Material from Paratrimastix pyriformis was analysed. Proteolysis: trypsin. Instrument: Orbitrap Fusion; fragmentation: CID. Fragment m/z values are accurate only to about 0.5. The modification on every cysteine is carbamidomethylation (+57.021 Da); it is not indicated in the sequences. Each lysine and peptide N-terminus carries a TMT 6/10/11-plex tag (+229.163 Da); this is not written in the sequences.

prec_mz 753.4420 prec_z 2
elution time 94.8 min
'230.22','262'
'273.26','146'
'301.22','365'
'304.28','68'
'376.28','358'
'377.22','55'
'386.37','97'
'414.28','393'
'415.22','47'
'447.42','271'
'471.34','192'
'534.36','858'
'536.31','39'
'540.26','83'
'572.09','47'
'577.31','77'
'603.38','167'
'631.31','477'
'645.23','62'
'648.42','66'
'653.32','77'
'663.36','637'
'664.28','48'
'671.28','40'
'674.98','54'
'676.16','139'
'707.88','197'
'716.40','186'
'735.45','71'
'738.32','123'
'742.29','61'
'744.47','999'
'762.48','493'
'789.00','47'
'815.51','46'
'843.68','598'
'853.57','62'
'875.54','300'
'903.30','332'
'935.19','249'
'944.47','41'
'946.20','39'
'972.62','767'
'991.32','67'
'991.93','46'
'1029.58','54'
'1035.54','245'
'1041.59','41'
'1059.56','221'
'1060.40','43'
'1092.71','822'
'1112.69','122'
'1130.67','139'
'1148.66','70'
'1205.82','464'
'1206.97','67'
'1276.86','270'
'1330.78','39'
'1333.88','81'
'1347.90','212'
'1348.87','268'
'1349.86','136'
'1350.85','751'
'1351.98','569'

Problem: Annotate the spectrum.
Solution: {"a1": 273.26, "b1": 301.22, "y1": 376.28, "y1 isotope": 377.22, "a2": 386.37, "b2": 414.28, "b2 isotope": 415.22, "y2": 447.42, "b3": 471.34, "y3": 534.36, "a4 or y9^2": 603.38, "b4": 631.31, "y4": 663.36, "y4 isotope": 664.28, "a5": 716.40, "y5": 762.48, "a6": 815.51, "y6": 875.54, "a7": 944.47, "b7": 972.62, "y7": 1035.54, "b8-H2O": 1041.59, "b8": 1059.56, "b8 isotope": 1060.40, "y8": 1092.71, "b9-H2O": 1112.69, "b9": 1130.67, "y9": 1205.82, "y9 isotope": 1206.97}

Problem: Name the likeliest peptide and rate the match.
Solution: ALGCIVESAK
P(correct): 99%
Also possible: nothing close

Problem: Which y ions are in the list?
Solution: y1, y2, y3, y4, y5, y6, y7, y8 and y9.

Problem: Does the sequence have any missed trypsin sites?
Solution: No site was missed.

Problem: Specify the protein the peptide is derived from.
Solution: DNA-directed RNA polymerase I subunit RPA49 (PAPYR_5341, A0ABQ8UHY2), residues 424 to 433.

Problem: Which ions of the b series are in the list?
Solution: b1, b2, b3, b4, b7, b8 and b9.